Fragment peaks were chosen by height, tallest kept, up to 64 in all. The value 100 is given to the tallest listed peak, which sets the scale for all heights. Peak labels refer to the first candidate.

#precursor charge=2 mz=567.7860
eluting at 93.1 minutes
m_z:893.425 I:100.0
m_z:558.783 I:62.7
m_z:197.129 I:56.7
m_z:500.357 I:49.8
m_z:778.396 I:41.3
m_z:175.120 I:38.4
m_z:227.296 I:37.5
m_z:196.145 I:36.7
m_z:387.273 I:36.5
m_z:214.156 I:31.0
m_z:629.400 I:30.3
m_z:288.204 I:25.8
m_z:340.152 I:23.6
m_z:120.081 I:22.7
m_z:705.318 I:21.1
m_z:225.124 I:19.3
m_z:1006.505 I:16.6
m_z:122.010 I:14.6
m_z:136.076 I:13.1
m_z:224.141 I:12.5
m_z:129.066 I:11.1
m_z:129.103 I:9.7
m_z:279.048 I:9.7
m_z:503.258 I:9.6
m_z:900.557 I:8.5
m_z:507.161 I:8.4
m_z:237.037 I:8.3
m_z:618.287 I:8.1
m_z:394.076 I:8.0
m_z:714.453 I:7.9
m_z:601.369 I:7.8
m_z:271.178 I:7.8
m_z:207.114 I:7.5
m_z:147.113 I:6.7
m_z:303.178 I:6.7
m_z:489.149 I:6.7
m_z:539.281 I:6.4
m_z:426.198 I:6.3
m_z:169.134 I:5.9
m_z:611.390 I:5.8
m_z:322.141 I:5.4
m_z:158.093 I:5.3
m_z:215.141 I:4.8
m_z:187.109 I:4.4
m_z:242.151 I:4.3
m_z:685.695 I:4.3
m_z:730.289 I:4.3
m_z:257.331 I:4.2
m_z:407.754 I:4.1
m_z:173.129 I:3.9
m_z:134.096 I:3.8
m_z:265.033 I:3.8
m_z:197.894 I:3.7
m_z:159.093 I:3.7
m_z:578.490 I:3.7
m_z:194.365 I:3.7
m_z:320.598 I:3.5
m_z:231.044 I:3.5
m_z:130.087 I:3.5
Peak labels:
175.120  y1 +R
288.204  y2 +I
387.273  y3 +V
500.357  y4 +L
629.400  y5 +E
778.396  y6 +C[Methylthio]
893.425  y7 +D
1006.505  y8 +L
242.151  b2 +QL
158.093  y1-NH3
271.178  y2-NH3
611.390  y5-H2O
224.141  b2-H2O
225.124  b2-NH3
340.152  b3-NH3
489.149  b4-NH3
730.289  b6-H2O
214.156  a2
558.783  prec-H2O^2
237.037  DC[Methylthio]-CO internal
265.033  DC[Methylthio] internal
279.048  C[Methylthio]E internal
394.076  DC[Methylthio]E internal
507.161  LDC[Methylthio]E internal
Peptide call: QLDC[Methylthio]ELVIR
Posterior probability: 0.50
Alternative assignments: QLDC[Methylthio]EIVIR (0.50)
Mass alone cannot separate the I and L versions.

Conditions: organism=Arabidopsis thaliana. Recorded for this sample: strain: Col-0; material: seedlings, 7-day-old; extract: streptavidin pull-down of biotinylated proteins, on-bead trypsin digest. Digestion enzyme: trypsin. For these measurements the instrument was Orbitrap Exploris 480 and fragmentation was done by HCD.